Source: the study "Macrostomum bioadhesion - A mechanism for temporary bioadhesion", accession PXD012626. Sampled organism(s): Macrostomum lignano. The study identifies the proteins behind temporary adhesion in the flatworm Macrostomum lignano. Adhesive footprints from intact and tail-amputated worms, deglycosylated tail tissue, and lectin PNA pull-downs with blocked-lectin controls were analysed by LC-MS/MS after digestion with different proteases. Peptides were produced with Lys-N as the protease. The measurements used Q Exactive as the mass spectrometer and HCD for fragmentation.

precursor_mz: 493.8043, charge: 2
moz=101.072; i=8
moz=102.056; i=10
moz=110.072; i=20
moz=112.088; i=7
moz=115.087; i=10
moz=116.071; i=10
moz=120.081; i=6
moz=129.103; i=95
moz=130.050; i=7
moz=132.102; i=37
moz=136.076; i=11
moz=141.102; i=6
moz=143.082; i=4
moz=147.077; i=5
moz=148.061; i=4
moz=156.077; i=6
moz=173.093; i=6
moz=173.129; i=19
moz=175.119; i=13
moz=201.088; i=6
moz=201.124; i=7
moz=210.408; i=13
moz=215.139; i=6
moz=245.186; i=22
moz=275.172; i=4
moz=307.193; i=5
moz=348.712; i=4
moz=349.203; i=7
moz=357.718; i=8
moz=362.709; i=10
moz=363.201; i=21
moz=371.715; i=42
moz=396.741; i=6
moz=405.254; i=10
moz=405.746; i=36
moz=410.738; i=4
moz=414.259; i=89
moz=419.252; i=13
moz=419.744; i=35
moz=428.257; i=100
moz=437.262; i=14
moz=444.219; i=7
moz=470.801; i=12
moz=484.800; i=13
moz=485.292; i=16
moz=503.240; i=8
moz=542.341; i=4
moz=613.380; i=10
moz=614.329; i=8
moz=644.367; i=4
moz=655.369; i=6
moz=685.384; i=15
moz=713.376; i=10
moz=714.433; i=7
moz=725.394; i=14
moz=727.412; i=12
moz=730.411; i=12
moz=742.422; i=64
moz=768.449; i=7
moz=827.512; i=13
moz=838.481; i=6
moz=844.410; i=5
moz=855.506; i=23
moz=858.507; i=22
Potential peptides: {"KKREAELL": "99%"}
Mods: none | Theoretical neutral mass: 985.5920 Da | Share of listed intensity explained: 49% | Bonds covered: 6 of 7 | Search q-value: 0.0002 | Precursor neutral mass: 985.594 Da | Order not fixed by the main ion series: R3-E4
Assigned peaks:
moz=101.072; i=8; ion=unknown
moz=102.056; i=10; ion=immonium E
moz=110.072; i=20; ion=unknown
moz=112.088; i=7; ion=immonium R-NH3
moz=115.087; i=10; ion=unknown
moz=116.071; i=10; ion=unknown
moz=120.081; i=6; ion=unknown
moz=129.103; i=95; ion=unknown
moz=130.050; i=7; ion=unknown
moz=132.102; i=37; ion=y1
moz=136.076; i=11; ion=unknown
moz=141.102; i=6; ion=unknown
moz=143.082; i=4; ion=unknown
moz=147.077; i=5; ion=unknown
moz=148.061; i=4; ion=unknown
moz=156.077; i=6; ion=unknown
moz=173.093; i=6; ion=int EA-CO
moz=173.129; i=19; ion=unknown
moz=175.119; i=13; ion=unknown
moz=201.088; i=6; ion=int EA
moz=201.124; i=7; ion=unknown
moz=210.408; i=13; ion=unknown
moz=215.139; i=6; ion=unknown
moz=245.186; i=22; ion=y2
moz=275.172; i=4; ion=unknown
moz=307.193; i=5; ion=b5^2
moz=348.712; i=4; ion=unknown
moz=349.203; i=7; ion=unknown
moz=357.718; i=8; ion=unknown
moz=362.709; i=10; ion=b6-H2O^2
moz=363.201; i=21; ion=b6-NH3^2
moz=371.715; i=42; ion=b6^2
moz=396.741; i=6; ion=unknown
moz=405.254; i=10; ion=unknown
moz=405.746; i=36; ion=unknown
moz=410.738; i=4; ion=unknown
moz=414.259; i=89; ion=unknown
moz=419.252; i=13; ion=b7-H2O^2
moz=419.744; i=35; ion=b7-NH3^2
moz=428.257; i=100; ion=b7^2
moz=437.262; i=14; ion=unknown
moz=444.219; i=7; ion=unknown
moz=470.801; i=12; ion=unknown
moz=484.800; i=13; ion=p-H2O^2
moz=485.292; i=16; ion=p-NH3^2
moz=503.240; i=8; ion=unknown
moz=542.341; i=4; ion=b4
moz=613.380; i=10; ion=b5
moz=614.329; i=8; ion=unknown
moz=644.367; i=4; ion=unknown
moz=655.369; i=6; ion=unknown
moz=685.384; i=15; ion=unknown
moz=713.376; i=10; ion=unknown
moz=714.433; i=7; ion=unknown
moz=725.394; i=14; ion=b6-NH3
moz=727.412; i=12; ion=unknown
moz=730.411; i=12; ion=y6
moz=742.422; i=64; ion=b6
moz=768.449; i=7; ion=unknown
moz=827.512; i=13; ion=a7
moz=838.481; i=6; ion=b7-NH3
moz=844.410; i=5; ion=unknown
moz=855.506; i=23; ion=b7
moz=858.507; i=22; ion=y7